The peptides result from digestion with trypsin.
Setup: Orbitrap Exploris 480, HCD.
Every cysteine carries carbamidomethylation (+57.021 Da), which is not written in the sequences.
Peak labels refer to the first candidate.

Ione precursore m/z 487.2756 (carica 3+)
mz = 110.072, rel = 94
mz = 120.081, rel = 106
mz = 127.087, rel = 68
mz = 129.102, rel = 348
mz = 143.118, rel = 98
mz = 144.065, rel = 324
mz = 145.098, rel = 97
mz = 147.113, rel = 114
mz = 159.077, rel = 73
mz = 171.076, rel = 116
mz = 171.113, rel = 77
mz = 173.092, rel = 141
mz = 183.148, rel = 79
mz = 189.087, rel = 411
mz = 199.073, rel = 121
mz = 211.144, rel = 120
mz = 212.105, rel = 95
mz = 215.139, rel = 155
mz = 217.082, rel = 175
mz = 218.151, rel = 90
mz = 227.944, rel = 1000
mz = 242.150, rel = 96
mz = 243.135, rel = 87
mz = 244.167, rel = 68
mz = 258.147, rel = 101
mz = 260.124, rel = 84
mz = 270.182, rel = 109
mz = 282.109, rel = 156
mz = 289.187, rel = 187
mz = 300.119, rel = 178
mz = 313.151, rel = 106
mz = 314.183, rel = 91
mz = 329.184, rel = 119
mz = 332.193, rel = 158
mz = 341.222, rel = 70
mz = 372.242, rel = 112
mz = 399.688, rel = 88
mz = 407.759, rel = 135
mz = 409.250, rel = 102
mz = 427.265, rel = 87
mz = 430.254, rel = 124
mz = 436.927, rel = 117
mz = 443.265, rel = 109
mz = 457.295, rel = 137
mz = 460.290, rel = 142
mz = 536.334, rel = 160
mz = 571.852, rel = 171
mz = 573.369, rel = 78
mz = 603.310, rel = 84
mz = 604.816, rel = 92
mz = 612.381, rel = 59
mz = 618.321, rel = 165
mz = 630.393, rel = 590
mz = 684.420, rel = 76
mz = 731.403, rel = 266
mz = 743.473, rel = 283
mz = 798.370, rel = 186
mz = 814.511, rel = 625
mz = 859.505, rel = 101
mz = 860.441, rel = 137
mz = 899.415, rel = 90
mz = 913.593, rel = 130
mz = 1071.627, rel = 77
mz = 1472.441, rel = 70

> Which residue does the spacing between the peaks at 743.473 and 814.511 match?
For a gap of 71.038, the match is alanine (A), with residue mass 71.037.

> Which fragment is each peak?
147.113: y1 +K
332.193: y3 +QG
460.290: y4 +K
573.369: y5 +L
630.393: y6 +G
743.473: y7 +L
372.242: y7^2
814.511: y8 +A
407.759: y8^2
913.593: y9 +V
457.295: y9^2
536.334: y11^2 +SA
571.852: y12^2 +A
217.082: b2 +DT
129.102: y1-18
314.183: y3-18
443.265: y4-17
199.073: b2-18
300.119: b3-18
189.087: a2
242.150: internal AVA
258.147: internal SAV
260.124: internal TAS
329.184: internal ASAV
341.222: internal VALG
427.265: internal GLKQ

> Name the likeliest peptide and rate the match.
1. DTTASAVALGLKQGK, secure